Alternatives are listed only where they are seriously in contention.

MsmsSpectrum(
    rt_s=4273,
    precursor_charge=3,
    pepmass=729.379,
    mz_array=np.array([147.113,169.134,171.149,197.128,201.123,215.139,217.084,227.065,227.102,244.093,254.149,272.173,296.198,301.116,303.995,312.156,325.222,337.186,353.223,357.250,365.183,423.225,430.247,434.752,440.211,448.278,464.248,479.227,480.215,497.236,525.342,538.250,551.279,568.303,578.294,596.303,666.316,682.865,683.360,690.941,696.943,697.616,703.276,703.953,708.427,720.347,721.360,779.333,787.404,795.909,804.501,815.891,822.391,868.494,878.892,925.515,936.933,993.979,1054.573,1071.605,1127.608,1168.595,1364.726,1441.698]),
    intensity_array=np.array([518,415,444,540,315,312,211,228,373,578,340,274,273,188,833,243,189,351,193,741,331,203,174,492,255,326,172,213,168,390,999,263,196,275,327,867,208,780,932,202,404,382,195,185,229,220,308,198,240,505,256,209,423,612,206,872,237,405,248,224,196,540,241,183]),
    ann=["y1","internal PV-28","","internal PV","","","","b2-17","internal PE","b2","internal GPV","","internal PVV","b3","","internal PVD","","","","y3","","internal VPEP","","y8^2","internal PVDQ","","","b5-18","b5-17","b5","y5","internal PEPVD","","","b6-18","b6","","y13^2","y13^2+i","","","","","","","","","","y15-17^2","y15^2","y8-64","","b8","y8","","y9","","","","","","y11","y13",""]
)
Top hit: DQGPVVPEPVDQGPM[Oxidation]VPAPIK (secure, 99%)
Mods: oxidation on M15
Formula: C97H156N24O31S
Explained intensity: 61%
Precursor neutral mass: 2185.115 Da
Residues the ladder does not order: D1-Q2, P4-V5, P7-E8, P9-V10, D11-Q12, P14-V16, P17-A18, P19-I20

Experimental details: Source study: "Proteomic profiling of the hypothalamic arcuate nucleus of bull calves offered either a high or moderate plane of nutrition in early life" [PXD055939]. Sampled organism(s): Bos taurus. Recorded for this sample: material: hypothalamic arcuate nucleus. Protease for the digest: trypsin. Which instrument and fragmentation? Q Exactive HF and HCD.